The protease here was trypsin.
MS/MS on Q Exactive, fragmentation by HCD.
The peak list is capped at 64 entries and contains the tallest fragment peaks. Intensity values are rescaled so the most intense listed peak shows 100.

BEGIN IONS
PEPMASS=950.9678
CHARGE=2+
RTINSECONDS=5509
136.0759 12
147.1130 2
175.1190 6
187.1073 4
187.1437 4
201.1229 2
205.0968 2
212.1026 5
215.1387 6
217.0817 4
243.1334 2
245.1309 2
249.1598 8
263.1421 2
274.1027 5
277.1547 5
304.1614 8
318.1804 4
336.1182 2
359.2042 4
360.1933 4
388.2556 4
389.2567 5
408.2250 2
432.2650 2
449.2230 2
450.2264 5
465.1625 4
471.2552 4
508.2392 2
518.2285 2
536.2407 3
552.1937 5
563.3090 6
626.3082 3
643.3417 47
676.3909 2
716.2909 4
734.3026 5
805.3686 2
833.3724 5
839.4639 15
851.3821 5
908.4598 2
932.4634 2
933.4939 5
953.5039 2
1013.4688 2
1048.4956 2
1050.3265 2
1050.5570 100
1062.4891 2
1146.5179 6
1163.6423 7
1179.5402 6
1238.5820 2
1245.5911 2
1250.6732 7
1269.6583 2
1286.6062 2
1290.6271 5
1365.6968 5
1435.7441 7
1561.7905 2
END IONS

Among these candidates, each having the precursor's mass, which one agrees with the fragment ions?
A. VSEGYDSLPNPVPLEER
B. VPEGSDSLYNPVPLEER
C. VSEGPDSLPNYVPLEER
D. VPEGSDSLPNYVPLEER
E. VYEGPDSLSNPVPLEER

Option A, VSEGYDSLPNPVPLEER.

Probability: 0.99
Peak identities: immonium Y at 136.0759 | y1 at 175.1190 | b2 at 187.1073 | int SL at 201.1229 | int PN at 212.1026 | int LE-CO at 215.1387 | int SE at 217.0817 | int LE at 243.1334 | int SEG at 274.1027 | y2 at 304.1614 | int GYD at 336.1182 | int PNPV at 408.2250 | int EGYD at 465.1625 | a5 at 508.2392 | b5-H2O at 518.2285 | b5 at 536.2407 | y5-NH3 at 626.3082 | y5 at 643.3417 | b8-H2O at 833.3724 | y7 at 839.4639 | b8 at 851.3821 | y8 at 953.5039 | y9 at 1050.5570 | y10 at 1163.6423 | y11 at 1250.6732 | y12 at 1365.6968